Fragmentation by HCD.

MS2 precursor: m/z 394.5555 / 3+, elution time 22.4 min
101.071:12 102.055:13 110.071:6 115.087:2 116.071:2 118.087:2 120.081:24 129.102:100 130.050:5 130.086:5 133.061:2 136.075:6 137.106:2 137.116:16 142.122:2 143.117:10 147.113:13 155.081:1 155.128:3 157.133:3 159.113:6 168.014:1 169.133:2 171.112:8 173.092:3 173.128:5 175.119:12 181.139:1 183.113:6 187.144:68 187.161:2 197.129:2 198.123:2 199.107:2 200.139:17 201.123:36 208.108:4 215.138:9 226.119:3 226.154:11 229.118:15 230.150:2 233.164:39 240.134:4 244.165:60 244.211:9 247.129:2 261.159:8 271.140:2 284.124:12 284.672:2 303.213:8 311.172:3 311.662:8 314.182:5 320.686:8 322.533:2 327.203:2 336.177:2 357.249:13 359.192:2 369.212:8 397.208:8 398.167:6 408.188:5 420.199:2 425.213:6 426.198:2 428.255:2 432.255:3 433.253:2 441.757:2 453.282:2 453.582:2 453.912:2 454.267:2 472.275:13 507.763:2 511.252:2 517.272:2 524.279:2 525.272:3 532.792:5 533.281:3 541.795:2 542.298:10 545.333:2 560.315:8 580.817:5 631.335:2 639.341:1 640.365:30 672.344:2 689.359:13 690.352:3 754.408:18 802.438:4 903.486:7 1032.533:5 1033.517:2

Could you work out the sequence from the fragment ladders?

The precursor appears at m/z 394.5555 with charge 3+; its neutral mass is 1180.645 Da.

y ions, from the C-terminus, starting at water plus a proton (19.018):
y1 147.113: +128.095 = K
y2 244.165: +97.052 = P
y3 357.249: +113.084 = L/I
y4 472.275: +115.026 = D
y6 640.365: +168.090 = a gap that may be A + P (this step gives no order)
y7 754.408: +114.043 = N
The gap from the last y ion to the whole peptide (MH+) is 427.24, which corresponds to a gap, left open

b series read N-terminus first; origin at a proton (1.007):
b2 229.118: +228.111 = a gap that may be D + L/I, or E + V, or M + P (this step gives no order)
b4 428.255: +199.137 = a gap that may be A + K (this step gives no order)
b5 542.298: +114.043 = N
b6 639.341: +97.043 = P

Between the cleavages of b 639.341 and y 472.275, by the precursor mass: 71.04 = A

Partial sequence: <gap 228.111><gap 199.137>NPADLPK. Leu and Ile weigh the same, so both are written L.

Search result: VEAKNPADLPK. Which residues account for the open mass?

228.111 Da is VE, whose residues add up to 228.111.
199.137 Da is AK, whose residues add up to 199.132.
Peptide mass: 1180.645 Da (calculated).

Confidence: 0.99
Peak identities: y1-18 at 129.102, y2 at 244.165, a2 at 201.123, y6 at 640.365, y7 at 754.408, b2 at 229.118, y3 at 357.249, y4 at 472.275, y1 at 147.113, Imm-E at 102.055, internal PAD at 284.124, y2-18 at 226.154, b5 at 542.298, internal PADL at 397.208, y6^2+ at 320.686, b6-17^2+ at 311.662, internal NPAD at 398.167, y10-18^2+ at 532.792, y1-17 at 130.086, internal AKN at 314.182, y10-17^2+ at 533.281, b6-18^2+ at 311.172, b5-17 at 525.272, y8^2+ at 441.757, y10^2+ at 541.795, b4 at 428.255, y4-18 at 454.267, b5-18 at 524.279, b6 at 639.341